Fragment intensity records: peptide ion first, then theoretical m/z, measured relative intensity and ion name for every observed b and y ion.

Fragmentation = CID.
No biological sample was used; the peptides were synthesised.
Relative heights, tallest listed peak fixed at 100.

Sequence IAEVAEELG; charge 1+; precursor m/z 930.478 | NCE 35
- (484.277 2.0) b5
- (613.319 6.0) b6
- (617.314 1.0) y6
- (742.362 39.0) b7
- (746.357 1.0) y7
- (855.446 100.0) b8

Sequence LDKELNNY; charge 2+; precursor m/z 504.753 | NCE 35
- (182.081 100.0) y1
- (229.118 43.8) b2
- (296.124 37.5) y2
- (357.213 12.5) b3
- (390.698 6.2) y6 2+
- (410.167 68.8) y3
- (414.217 81.2) b7 2+
- (448.211 12.5) y7 2+
- (486.256 25.0) b4
- (523.251 6.2) y4
- (599.340 87.5) b5
- (652.294 18.8) y5
- (713.383 56.2) b6
- (780.389 75.0) y6
- (827.426 62.5) b7
- (895.416 18.8) y7

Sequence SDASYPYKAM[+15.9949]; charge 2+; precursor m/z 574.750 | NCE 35
- (166.053 2.0) y1
- (203.066 2.0) b2
- (237.090 2.0) y2
- (274.103 3.0) b3
- (313.154 1.0) y5 2+
- (361.135 6.0) b4
- (365.185 2.0) y3
- (394.686 2.0) y6 2+
- (473.721 4.0) y8 2+
- (492.227 8.0) b9 2+
- (524.199 25.0) b5
- (528.249 5.0) y4
- (531.234 5.0) y9 2+
- (621.251 5.0) b6
- (625.301 100.0) y5
- (784.315 1.0) b7
- (788.365 17.0) y6
- (875.397 8.0) y7
- (912.410 2.0) b8
- (946.434 2.0) y8
- (983.447 6.0) b9

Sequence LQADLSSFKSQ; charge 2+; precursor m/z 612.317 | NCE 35
- (234.108 11.0) y2
- (242.150 30.0) b2
- (298.656 1.0) y5 2+
- (313.187 11.0) b3
- (362.203 15.0) y3
- (398.714 2.0) y7 2+
- (428.214 15.0) b4
- (456.227 2.0) y8 2+
- (495.766 7.0) b9 2+
- (509.272 23.0) y4
- (539.282 13.0) b10 2+
- (541.298 26.0) b5
- (555.775 62.0) y10 2+
- (596.304 30.0) y5
- (628.330 9.0) b6
- (683.336 77.0) y6
- (715.362 7.0) b7
- (796.420 27.0) y7
- (862.430 14.0) b8
- (911.447 32.0) y8
- (982.484 100.0) y9
- (990.525 25.0) b9
- (1077.557 23.0) b10
- (1110.543 4.0) y10

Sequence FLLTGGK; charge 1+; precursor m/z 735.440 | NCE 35
- (261.160 53.0) b2
- (362.203 100.0) y4
- (374.244 15.0) b3
- (475.292 94.0) b4
- (532.313 11.0) b5
- (588.372 11.0) y6
- (589.334 20.0) b6

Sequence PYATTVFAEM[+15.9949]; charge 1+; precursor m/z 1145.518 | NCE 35
- (332.160 6.0) b3
- (366.133 3.0) y3
- (433.208 15.0) b4
- (513.201 18.0) y4
- (534.256 6.0) b5
- (612.270 12.0) y5
- (633.324 44.0) b6
- (713.317 12.0) y6
- (780.393 41.0) b7
- (814.365 26.0) y7
- (851.430 31.0) b8
- (885.402 48.0) y8
- (980.472 100.0) b9

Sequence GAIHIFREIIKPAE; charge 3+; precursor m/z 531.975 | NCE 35
- (219.098 2.1) y2
- (242.150 2.1) b3
- (316.150 31.3) y3
- (379.209 20.8) b4
- (398.235 16.7) b7 2+
- (444.245 8.3) y4
- (462.756 22.9) b8 2+
- (478.282 16.7) y8 2+
- (492.293 20.8) b5
- (519.298 27.1) b9 2+
- (551.816 47.9) y9 2+
- (557.329 14.6) y5
- (575.840 18.8) b10 2+
- (608.358 100.0) y10 2+
- (639.361 8.3) b6
- (670.413 4.2) y6
- (676.888 97.9) y11 2+
- (688.414 4.2) b12 2+
- (723.933 18.8) b13 2+
- (733.430 35.4) y12 2+
- (799.456 6.2) y7
- (924.505 4.2) b8
- (955.557 2.1) y8
- (1037.589 20.8) b9
- (1150.673 8.3) b10

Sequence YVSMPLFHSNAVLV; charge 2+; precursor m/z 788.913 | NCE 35
- (231.170 4.0) y2
- (263.139 2.0) b2
- (330.239 5.0) y3
- (350.171 2.0) b3
- (401.276 2.0) y4
- (443.743 11.0) y8 2+
- (481.212 3.0) b4
- (488.241 3.0) b8 2+
- (500.285 4.0) y9 2+
- (515.319 2.0) y5
- (548.811 3.0) y10 2+
- (578.264 1.0) b5
- (588.779 1.0) b10 2+
- (602.351 2.0) y6
- (614.331 7.0) y11 2+
- (624.298 53.0) b11 2+
- (657.847 9.0) y12 2+
- (673.832 37.0) b12 2+
- (691.348 2.0) b6
- (707.382 9.0) y13 2+
- (730.374 100.0) b13 2+
- (739.410 11.0) y7
- (838.417 1.0) b7
- (886.478 1.0) y8
- (975.476 2.0) b8
- (999.562 2.0) y9
- (1062.508 1.0) b9
- (1096.615 23.0) y10
- (1176.551 2.0) b10
- (1227.655 2.0) y11
- (1247.588 11.0) b11
- (1314.688 6.0) y12
- (1346.656 37.0) b12

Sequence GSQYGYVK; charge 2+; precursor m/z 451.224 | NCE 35
- (145.061 6.0) b2
- (147.113 8.0) y1
- (246.181 13.0) y2
- (273.119 9.0) b3
- (379.198 100.0) y6 2+
- (409.245 9.0) y3
- (422.714 7.0) y7 2+
- (436.183 23.0) b4
- (466.266 37.0) y4
- (493.204 4.0) b5
- (629.329 85.0) y5
- (656.267 6.0) b6
- (755.336 15.0) b7
- (757.388 30.0) y6

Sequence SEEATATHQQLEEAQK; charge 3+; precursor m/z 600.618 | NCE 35
- (217.082 10.0) b2
- (346.208 5.0) y3
- (417.162 3.0) b4
- (475.251 1.0) y4
- (478.209 2.0) b9 2+
- (487.251 1.0) y8 2+
- (518.209 2.0) b5
- (542.239 3.0) b10 2+
- (555.781 5.0) y9 2+
- (589.246 11.0) b6
- (606.304 3.0) y10 2+
- (641.823 12.0) y11 2+
- (692.347 28.0) y12 2+
- (717.378 3.0) y6
- (727.865 37.0) y13 2+
- (792.387 100.0) y14 2+
- (827.353 2.0) b8

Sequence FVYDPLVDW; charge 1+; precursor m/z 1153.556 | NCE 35
- (525.234 3.0) b4
- (622.287 2.0) b5
- (629.329 38.0) y5
- (735.371 20.0) b6
- (744.356 10.0) y6
- (834.440 100.0) b7
- (907.420 9.0) y7
- (949.467 46.0) b8
- (1006.488 3.0) y8

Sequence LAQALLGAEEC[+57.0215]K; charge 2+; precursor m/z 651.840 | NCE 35
- (307.143 5.0) y2
- (313.187 8.0) b3
- (384.224 6.0) b4
- (403.689 2.0) y7 2+
- (436.186 10.0) y3
- (460.231 2.0) y8 2+
- (495.750 4.0) y9 2+
- (497.308 23.0) b5
- (559.779 16.0) y10 2+
- (565.229 21.0) y4
- (595.298 6.0) y11 2+
- (610.392 53.0) b6
- (636.266 23.0) y5
- (667.414 8.0) b7
- (693.287 100.0) y6
- (738.451 13.0) b8
- (806.371 50.0) y7
- (867.493 12.0) b9
- (919.455 18.0) y8
- (990.492 14.0) y9
- (996.536 5.0) b10
- (1118.551 3.0) y10
- (1156.567 7.0) b11

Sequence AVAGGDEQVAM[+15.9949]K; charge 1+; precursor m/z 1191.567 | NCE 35
- (365.185 5.0) y3
- (464.254 25.0) y4
- (471.220 6.0) b6
- (592.312 23.0) y5
- (600.262 11.0) b7
- (721.355 53.0) y6
- (728.321 41.0) b8
- (827.389 100.0) b9
- (836.382 6.0) y7
- (893.403 14.0) y8
- (898.427 62.0) b10
- (950.425 38.0) y9
- (1021.462 61.0) y10
- (1045.462 33.0) b11
- (1120.530 3.0) y11

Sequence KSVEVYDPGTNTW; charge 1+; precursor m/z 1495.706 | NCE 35
- (543.314 3.0) b5
- (675.310 56.0) y6
- (706.377 7.0) b6
- (790.337 6.0) y7
- (821.404 100.0) b7
- (953.400 3.0) y8
- (975.478 2.0) b9
- (1052.468 2.0) y9
- (1076.526 5.0) b10
- (1181.511 1.0) y10
- (1190.569 7.0) b11
- (1291.616 14.0) b12
- (1367.611 2.0) y12